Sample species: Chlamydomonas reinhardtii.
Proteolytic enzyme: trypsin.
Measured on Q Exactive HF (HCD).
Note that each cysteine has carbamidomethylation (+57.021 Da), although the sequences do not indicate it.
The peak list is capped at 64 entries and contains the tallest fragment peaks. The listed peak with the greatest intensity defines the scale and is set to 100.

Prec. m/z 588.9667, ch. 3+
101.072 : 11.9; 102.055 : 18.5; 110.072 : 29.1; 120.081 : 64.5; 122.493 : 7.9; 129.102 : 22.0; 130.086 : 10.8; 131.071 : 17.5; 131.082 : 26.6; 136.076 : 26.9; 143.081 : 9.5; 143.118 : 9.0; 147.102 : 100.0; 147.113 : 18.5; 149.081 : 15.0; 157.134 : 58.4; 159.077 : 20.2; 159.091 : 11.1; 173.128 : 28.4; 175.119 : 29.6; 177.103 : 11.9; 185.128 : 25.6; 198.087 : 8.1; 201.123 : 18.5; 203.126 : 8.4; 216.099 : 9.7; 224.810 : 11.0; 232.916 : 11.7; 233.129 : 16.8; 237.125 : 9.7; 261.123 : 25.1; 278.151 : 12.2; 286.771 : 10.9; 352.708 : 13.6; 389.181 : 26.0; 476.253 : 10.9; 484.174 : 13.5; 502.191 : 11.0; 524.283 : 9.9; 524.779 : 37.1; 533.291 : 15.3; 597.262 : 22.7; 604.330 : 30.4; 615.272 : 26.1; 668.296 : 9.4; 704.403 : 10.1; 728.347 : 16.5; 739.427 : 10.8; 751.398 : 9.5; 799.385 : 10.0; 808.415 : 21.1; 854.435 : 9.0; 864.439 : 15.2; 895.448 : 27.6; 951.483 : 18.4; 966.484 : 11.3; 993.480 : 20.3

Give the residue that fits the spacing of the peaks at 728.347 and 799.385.
Between the peaks lies a gap of 71.038, matching alanine (A), for which the residue mass is 71.037.

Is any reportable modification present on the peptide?
No, there is none to report.

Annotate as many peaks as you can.
120.08: immonium F; 129.10: y_1-H2O; 130.09: y_1-NH3; 147.11: y_1; 173.13: a_2; 198.09: internal ASG-H2O; 201.12: b_2; 216.10: internal ASG; 533.29: y_5; 597.26: b_8-H2O; 604.33: y_6; 615.27: b_8; 728.35: b_9; 751.40: y_7; 799.39: b_10; 808.42: y_8; 895.45: y_9; 966.48: y_10

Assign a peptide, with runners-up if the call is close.
ISGGGDGALAASGFADATVK
Confidence: very strong

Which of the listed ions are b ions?
b2, b8, b9 and b10.